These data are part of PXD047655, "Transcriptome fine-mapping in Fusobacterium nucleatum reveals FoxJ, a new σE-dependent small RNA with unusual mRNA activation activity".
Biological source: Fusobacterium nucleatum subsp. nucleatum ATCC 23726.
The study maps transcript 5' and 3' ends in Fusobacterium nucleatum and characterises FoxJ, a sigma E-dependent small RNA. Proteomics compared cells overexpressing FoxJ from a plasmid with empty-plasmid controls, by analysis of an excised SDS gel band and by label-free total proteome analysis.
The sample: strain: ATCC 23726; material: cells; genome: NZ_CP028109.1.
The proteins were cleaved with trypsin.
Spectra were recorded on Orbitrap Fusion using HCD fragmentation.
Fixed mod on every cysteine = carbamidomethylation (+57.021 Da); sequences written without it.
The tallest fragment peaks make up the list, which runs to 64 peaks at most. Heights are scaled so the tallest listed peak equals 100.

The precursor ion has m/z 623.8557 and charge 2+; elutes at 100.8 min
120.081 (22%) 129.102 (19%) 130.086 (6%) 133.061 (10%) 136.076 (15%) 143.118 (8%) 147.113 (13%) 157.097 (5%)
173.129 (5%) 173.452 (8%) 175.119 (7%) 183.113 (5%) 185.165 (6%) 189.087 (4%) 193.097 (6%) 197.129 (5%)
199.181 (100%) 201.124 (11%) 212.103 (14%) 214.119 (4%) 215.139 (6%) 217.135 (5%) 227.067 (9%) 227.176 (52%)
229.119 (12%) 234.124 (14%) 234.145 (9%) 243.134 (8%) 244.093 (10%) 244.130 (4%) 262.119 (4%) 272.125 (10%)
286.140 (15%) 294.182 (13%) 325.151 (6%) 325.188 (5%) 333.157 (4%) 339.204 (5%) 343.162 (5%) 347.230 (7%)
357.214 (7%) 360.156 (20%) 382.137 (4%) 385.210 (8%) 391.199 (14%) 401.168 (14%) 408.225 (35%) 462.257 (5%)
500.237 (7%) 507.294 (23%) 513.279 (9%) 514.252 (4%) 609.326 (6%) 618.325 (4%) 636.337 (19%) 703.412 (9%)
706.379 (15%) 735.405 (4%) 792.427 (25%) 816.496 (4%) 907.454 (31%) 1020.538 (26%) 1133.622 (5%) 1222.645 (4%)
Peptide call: ILLDGVEVNFK
Conf.: very strong, 99%
Modifications: none; Formula: C58H95N13O17; Calculated mass: 1245.6969 Da; Intensity explained: 64%; Bond coverage: 10 of 10; Protein: Galactose/methyl galactoside import ATP-binding protein MglA (mglA, Q8REE1); Position in protein: 64-74; Order not shown by the fragments: none
Fragment ions:
ion	m/z
immonium F	120.08
y(1)-H2O	129.10
y(1)-NH3	130.09
y(1)	147.11
internal GV	157.10
a(2)	199.18
internal LD-CO	201.12
internal VN	214.12
b(2)	227.18
internal LD	229.12
internal DGV	272.13
internal LDG	286.14
y(2)	294.18
internal EVN-H2O	325.15
internal EVN	343.16
internal LDGV	385.21
y(3)-NH3	391.20
internal DGVE	401.17
y(3)	408.23
y(4)	507.29
y(5)-H2O	618.33
y(5)	636.34
y(6)	735.41
y(7)	792.43
y(8)	907.45
y(9)	1020.54
y(10)	1133.62
Apparently also in the isolation window: NFEDHYIDMPFDLSK, 3+, precursor 624.28. Ions: y(2) 234.15, b(2) 262.12, y(3) 347.23, y(4) 462.26, y(5) 609.33, y(6) 706.38